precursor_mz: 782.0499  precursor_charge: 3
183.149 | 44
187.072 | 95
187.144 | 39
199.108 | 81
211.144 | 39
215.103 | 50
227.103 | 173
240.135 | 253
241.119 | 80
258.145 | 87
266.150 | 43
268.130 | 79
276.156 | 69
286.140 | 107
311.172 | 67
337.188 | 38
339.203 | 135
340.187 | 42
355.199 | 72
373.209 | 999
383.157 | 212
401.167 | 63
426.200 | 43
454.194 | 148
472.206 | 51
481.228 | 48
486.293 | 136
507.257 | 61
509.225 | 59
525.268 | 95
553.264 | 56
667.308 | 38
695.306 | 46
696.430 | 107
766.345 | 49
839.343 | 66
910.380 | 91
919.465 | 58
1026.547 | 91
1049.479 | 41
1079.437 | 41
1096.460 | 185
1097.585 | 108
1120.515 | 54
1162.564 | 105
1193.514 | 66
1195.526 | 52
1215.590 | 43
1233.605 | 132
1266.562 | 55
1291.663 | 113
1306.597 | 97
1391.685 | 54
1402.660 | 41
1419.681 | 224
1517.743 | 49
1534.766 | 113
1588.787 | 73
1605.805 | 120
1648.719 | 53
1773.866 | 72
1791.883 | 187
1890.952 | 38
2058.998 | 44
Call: ADVD(-18.01)AVWAGWGHASENPLLPEK
How sure: 0.80
Alternative assignments: n/a
Precursor neutral mass: 2343.128 Da
Assignments:
373.21 y3
383.16 b4
1791.88 y16
227.10 internal PE
454.19 b5
486.29 y4
1605.81 y15
1534.77 y14
1291.66 y12
1097.59 y10
696.43 y6
286.14 b3
525.27 a6
187.07 b2
1026.55 y9
258.15 a3
199.11 internal PE-CO
268.13 b3-H2O
1588.79 y15-NH3
355.20 y3-H2O
1773.87 y16-H2O
276.16 y2
553.26 b6
1648.72 b16
215.10 internal DV
1517.74 y14-NH3
183.15 internal PL-CO
2059.00 y19
426.20 a5
340.19 internal LPE
211.14 internal PL
1890.95 y17

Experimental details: Origin (species): Saccharomyces cerevisiae. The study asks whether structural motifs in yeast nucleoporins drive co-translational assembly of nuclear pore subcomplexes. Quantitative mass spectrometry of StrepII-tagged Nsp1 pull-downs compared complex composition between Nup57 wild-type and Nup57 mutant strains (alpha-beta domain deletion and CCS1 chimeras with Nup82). Recorded for this sample: material: affinity pull-down eluate. The digesting enzyme was trypsin. The experiment used Orbitrap Fusion Lumos as its mass spectrometer. Note that fragments of known charge are reported as if singly charged.